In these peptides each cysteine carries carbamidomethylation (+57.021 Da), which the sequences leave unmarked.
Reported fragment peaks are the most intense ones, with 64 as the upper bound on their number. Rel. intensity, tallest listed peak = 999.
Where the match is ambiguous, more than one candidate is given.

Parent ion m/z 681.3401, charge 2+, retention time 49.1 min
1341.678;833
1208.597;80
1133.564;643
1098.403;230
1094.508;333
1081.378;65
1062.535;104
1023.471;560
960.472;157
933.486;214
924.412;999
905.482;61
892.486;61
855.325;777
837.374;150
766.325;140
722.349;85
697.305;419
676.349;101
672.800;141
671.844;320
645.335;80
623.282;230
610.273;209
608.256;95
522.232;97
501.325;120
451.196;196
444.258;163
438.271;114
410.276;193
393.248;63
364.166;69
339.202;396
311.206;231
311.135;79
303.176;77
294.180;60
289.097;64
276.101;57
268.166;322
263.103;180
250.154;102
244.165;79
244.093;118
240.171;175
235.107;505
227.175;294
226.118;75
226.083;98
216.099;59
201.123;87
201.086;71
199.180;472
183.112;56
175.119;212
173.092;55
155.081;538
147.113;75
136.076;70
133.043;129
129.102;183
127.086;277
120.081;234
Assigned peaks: 147.113 y1 +K | 364.166 y3 +GC | 451.196 y4 +S | 522.232 y5 +A | 623.282 y6 +T | 722.349 y7 +V | 837.374 y8 +D | 924.412 y9 +S | 1023.471 y10 +V | 1094.508 y11 +A | 155.081 b2 +GP | 268.166 b3 +L | 339.202 b4 +A | 438.271 b5 +V | 129.102 y1-H2O | 250.154 b3-H2O | 127.086 a2 | 240.171 a3 | 311.206 a4 | 410.276 a5 | 216.099 ASG internal | 133.043 imm. C(cam)
Call: GPLAVSDVTASGCK
Chance of being right: 0.99
Elemental formula: C56H96N16O21S; Error: -0.0 ppm; Explained intensity: 41%; Bond coverage: 11 of 13; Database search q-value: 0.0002; Order not fixed by the main ion series: G1-P2, G12-C13

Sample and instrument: In terms of species, the sample is from Drosophila melanogaster. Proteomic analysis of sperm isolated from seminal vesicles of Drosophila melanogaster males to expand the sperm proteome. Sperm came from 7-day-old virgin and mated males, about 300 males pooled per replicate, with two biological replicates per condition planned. The sample: strain: w1118; material: sperm from seminal vesicles; time: 7 days old; medium: cornmeal medium. The proteins underwent trypsin digestion. Data acquired on Q Exactive.